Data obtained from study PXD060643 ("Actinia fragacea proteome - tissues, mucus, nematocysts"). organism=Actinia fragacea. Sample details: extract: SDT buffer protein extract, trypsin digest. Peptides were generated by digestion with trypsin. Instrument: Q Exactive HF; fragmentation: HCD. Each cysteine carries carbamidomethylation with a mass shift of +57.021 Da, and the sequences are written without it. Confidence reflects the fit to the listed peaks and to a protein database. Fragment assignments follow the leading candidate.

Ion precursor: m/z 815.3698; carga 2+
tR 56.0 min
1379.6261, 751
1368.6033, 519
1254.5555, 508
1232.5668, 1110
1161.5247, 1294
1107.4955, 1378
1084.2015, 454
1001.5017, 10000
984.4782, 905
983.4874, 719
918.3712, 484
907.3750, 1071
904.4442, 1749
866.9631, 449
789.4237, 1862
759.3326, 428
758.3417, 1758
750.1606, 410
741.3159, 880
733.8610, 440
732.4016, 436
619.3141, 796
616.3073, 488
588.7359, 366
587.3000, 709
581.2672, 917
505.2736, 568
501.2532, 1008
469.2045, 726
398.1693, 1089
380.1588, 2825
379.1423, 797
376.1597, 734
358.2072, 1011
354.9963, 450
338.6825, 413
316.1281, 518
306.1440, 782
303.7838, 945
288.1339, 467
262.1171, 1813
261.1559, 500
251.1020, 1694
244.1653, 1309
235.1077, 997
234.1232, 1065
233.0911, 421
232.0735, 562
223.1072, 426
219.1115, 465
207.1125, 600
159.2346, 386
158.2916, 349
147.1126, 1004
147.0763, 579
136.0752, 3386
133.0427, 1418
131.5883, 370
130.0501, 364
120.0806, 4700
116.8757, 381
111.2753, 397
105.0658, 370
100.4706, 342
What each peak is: imm F (120.0806); imm C(cam) (133.0427); imm Y (136.0752); y1 (147.1126); internal SF-28 (207.1125); internal FA (219.1115); a2 (223.1072); internal AC (232.0735); b2-18 (233.0911); internal NF-28 (234.1232); internal SF (235.1077); y2 (244.1653); b2 (251.1020); internal NF (262.1171); internal SFA-18 (288.1339); internal SFA (306.1440); y3 (358.2072); internal NFN (376.1597); internal FAC (379.1423); b3-18 (380.1588); b3 (398.1693); b4 (469.2045); y9^2+ (501.2532); y4 (505.2736); y10^2+ (581.2672); y5 (619.3141); y6 (732.4016); y7 (789.4237); y8 (904.4442); y9-17 (984.4782); y9 (1001.5017); y10 (1161.5247); y11 (1232.5668); y12 (1379.6261)
Peptide: YSFACPN[+0.9840]GLNFNPK, 0.99
Modifications: deamidation on N7
Chemical formula: C74H104N18O22S
Precursor mass error: -2.6 ppm
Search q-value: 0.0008
Measured neutral mass: 1628.725 Da
Order not fixed by the main ion series: Y1-S2